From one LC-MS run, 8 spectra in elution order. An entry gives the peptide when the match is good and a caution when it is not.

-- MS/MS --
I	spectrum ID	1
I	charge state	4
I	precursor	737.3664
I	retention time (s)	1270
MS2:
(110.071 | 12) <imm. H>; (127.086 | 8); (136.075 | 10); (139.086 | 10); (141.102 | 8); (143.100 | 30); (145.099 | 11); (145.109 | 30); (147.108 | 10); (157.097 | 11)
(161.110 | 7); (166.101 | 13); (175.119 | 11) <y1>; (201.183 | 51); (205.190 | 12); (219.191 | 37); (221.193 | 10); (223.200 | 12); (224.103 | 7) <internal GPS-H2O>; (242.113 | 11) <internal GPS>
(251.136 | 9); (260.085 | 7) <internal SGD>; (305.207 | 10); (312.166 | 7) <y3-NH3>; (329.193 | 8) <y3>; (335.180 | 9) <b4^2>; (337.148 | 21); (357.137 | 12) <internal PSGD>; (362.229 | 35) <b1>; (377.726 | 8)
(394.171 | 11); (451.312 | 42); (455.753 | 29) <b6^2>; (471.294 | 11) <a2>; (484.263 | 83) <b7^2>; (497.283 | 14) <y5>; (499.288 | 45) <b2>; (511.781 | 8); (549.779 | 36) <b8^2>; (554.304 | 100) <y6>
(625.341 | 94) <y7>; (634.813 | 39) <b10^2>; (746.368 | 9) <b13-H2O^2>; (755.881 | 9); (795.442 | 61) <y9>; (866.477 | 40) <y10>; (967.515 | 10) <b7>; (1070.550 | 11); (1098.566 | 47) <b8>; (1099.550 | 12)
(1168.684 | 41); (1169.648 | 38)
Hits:
1. (itraq8)-GHP(ox)GLQGMP(ox)GPSGPSGDSGAAGIAGPAGPR: 35%
Measured neutral mass: 2945.436 Da

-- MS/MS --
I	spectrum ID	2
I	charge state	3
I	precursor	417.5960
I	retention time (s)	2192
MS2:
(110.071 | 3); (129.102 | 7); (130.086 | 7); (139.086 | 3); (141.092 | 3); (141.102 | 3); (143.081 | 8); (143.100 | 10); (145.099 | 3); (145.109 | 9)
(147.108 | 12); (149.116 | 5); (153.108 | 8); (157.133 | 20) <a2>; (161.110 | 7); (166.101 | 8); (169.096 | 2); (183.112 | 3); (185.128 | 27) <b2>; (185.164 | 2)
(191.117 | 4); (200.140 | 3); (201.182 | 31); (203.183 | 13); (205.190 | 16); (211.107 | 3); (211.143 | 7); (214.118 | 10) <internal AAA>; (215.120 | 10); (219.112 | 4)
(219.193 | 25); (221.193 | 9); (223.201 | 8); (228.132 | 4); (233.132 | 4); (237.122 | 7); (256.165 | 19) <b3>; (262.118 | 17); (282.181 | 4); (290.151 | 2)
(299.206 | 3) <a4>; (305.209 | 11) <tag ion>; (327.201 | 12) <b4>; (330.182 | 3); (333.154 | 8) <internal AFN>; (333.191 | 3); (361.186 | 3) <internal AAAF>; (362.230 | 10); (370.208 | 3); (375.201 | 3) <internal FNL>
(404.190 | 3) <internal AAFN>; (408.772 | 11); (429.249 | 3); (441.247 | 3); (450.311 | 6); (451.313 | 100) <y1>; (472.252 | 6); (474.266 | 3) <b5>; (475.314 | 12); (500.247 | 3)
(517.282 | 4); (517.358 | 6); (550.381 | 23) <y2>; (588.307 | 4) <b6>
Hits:
1. LAAAFNLVK(itraq8): 99%
Modified residues: an iTRAQ 8-plex tag on K9
Precursor error: -3.1 ppm
Share of listed intensity explained: 42%
Protein: ATP-dependent 6-phosphofructokinase (PFK, A0A142G5I6)
Measured neutral mass: 1249.766 Da

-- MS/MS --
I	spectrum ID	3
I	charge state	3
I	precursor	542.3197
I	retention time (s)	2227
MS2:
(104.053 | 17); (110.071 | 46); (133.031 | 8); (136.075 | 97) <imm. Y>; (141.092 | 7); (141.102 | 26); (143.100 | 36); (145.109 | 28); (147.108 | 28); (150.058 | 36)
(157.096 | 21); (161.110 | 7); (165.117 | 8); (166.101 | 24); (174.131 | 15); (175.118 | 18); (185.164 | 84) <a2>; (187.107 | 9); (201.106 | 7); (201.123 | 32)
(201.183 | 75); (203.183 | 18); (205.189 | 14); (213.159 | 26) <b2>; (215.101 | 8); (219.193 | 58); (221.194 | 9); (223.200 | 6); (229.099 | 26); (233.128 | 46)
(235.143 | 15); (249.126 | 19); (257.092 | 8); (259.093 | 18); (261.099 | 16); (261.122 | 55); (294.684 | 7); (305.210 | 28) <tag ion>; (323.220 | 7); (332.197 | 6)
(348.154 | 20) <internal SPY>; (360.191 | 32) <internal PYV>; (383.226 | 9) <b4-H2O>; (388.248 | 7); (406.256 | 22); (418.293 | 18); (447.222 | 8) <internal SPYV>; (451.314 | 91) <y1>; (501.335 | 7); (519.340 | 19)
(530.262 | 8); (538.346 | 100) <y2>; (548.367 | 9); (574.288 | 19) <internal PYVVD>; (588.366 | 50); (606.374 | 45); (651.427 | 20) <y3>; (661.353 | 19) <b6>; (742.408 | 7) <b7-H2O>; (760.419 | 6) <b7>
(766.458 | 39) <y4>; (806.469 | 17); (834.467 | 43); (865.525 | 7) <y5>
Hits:
1. IVTSPYVVDLSK(itraq8): 99%
Modified residues: an iTRAQ 8-plex tag on K12
Precursor error: -1.1 ppm
Share of listed intensity explained: 37%
Protein: Putative complement component c4a (C4A, A0A3T0QI28)
Measured neutral mass: 1623.937 Da

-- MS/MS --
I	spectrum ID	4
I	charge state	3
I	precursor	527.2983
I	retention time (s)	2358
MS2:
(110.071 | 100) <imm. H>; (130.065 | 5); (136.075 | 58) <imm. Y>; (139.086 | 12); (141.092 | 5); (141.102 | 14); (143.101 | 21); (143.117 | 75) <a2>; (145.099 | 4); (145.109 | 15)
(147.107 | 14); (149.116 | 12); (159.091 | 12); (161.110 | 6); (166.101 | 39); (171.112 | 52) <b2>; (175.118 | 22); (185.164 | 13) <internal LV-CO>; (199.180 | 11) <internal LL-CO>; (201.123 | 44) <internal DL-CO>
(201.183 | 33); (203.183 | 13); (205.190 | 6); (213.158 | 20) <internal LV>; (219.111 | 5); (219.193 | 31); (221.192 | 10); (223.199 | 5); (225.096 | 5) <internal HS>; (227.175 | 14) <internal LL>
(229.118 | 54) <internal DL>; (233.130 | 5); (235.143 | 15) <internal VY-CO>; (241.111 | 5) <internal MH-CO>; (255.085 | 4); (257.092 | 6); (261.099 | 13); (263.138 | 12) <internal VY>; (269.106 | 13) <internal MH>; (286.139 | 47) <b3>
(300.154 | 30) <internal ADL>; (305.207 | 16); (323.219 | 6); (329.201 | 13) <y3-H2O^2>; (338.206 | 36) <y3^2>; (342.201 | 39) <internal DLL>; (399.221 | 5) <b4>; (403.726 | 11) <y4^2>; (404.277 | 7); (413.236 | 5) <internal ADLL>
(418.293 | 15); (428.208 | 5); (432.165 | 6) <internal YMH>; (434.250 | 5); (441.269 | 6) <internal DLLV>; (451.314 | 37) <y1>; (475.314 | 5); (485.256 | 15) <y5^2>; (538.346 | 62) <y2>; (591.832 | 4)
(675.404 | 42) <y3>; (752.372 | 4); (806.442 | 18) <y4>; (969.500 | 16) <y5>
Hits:
1. VADLLVYMHSK(itraq8): 99%
Modified residues: an iTRAQ 8-plex tag on K11
Precursor error: -1.0 ppm
Share of listed intensity explained: 70%
Protein: glyceraldehyde-3-phosphate dehydrogenase (phosphorylating) (Q8AY85)
Measured neutral mass: 1578.873 Da

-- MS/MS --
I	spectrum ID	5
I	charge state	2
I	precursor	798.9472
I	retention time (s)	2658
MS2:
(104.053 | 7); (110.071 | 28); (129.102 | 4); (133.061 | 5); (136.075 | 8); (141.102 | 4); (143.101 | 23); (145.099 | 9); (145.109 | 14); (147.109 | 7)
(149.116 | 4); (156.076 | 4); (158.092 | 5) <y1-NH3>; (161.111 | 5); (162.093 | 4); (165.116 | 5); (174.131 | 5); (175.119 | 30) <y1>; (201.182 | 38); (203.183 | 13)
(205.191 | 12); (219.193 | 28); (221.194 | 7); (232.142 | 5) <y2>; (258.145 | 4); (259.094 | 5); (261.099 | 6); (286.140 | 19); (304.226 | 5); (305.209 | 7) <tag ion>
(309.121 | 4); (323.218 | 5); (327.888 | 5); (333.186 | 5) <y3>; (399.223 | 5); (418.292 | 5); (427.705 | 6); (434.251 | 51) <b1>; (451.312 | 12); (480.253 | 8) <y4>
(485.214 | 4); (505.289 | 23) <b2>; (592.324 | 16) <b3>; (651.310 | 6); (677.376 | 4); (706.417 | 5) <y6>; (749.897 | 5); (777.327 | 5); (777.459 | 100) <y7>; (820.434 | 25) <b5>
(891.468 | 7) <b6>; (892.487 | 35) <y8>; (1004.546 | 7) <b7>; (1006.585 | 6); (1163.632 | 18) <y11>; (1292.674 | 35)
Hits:
1. (itraq8)-EASIN(deam)ALIFTGR: 99%
Modified residues: an iTRAQ 8-plex tag on the N-terminus and deamidation on N5
Precursor error: -1.7 ppm
Share of listed intensity explained: 48%
Protein: Antithrombin-III (serpinC1, A0A4D6D1B9)
Measured neutral mass: 1595.880 Da

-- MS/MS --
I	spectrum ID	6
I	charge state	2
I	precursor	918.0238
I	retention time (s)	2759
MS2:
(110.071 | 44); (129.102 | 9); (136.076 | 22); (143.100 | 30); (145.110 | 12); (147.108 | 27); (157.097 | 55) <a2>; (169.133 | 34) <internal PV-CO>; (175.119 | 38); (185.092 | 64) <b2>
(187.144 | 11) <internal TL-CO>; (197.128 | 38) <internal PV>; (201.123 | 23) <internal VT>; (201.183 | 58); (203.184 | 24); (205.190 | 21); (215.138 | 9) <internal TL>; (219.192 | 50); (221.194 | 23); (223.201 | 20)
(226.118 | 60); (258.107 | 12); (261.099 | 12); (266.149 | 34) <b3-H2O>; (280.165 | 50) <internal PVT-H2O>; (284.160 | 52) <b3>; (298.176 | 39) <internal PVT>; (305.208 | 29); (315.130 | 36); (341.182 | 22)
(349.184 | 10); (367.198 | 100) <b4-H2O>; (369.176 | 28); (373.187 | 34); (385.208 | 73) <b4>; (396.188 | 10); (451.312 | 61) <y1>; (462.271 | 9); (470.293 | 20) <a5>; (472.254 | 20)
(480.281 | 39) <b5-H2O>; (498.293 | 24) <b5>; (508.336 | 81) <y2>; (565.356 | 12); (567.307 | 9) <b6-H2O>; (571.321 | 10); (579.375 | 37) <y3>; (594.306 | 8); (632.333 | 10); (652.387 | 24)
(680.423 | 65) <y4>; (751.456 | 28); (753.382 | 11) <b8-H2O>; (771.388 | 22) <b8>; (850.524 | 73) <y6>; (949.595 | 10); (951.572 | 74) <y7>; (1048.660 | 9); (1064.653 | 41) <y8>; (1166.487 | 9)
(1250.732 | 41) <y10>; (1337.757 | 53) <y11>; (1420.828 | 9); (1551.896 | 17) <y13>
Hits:
1. SPVTLSGEITGLTAGK(itraq8): 99%
Modified residues: an iTRAQ 8-plex tag on K16
Precursor error: -1.3 ppm
Share of listed intensity explained: 61%
Protein: Superoxide dismutase [Cu-Zn] (sod1, D5LGN8)
Measured neutral mass: 1834.033 Da

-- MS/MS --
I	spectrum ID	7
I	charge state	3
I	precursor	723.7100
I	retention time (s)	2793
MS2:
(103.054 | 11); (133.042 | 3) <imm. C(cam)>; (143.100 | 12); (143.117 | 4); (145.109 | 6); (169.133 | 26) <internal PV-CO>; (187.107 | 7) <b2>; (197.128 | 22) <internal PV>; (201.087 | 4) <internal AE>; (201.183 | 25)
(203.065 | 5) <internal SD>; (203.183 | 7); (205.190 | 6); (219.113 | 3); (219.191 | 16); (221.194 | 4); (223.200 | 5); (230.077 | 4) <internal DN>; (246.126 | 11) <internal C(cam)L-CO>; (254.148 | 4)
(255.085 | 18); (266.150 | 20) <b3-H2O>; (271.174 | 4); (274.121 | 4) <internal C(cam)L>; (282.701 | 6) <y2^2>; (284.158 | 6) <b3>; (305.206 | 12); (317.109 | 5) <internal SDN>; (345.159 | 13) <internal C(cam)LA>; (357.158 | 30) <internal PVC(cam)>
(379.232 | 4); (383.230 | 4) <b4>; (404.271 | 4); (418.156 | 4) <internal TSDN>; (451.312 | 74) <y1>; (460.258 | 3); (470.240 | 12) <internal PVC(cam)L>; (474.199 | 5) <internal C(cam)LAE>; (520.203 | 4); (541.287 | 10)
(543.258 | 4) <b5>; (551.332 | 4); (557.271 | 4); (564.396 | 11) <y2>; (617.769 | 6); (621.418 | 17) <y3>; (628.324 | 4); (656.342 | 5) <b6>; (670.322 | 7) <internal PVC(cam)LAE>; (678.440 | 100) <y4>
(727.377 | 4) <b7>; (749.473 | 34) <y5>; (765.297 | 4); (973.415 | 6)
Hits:
1. VSPVC(cam)LAETSDNFAGGLK(itraq8): 99%
Modified residues: carbamidomethylation on C5 and an iTRAQ 8-plex tag on K18
Precursor error: -0.4 ppm
Share of listed intensity explained: 70%
Protein: Chymotrypsinogen (A0A219KQ15)
Measured neutral mass: 2168.108 Da

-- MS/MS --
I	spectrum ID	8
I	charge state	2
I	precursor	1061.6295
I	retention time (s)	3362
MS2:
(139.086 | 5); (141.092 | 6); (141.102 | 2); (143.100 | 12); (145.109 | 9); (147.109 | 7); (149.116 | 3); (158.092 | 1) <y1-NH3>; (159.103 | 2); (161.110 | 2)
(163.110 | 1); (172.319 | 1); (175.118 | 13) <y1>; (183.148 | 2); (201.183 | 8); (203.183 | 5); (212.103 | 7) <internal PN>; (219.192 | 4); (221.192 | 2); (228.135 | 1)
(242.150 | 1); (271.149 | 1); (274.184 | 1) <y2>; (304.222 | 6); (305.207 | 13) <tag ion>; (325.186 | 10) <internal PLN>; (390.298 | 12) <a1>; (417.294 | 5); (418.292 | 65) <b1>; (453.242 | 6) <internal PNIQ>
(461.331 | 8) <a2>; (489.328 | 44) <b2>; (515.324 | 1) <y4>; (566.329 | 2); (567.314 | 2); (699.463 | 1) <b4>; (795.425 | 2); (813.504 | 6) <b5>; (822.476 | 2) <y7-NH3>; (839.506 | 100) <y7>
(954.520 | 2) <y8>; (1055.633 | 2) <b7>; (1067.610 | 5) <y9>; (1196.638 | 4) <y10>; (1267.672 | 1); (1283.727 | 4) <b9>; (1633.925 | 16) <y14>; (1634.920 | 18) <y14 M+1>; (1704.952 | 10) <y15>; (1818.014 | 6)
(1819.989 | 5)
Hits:
1. (itraq8)-LAPLNLEIDPNIQIVR: 99%
Modified residues: an iTRAQ 8-plex tag on the N-terminus
Precursor error: -0.9 ppm
Share of listed intensity explained: 78%
Protein: Keratin-like protein (C1KH73)
Measured neutral mass: 2121.244 Da

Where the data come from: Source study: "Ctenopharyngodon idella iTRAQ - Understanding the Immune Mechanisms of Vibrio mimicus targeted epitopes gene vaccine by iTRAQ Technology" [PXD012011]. Sample organism: Ctenopharyngodon idella. Digest: trypsin. The experiment used Q Exactive as its mass spectrometer.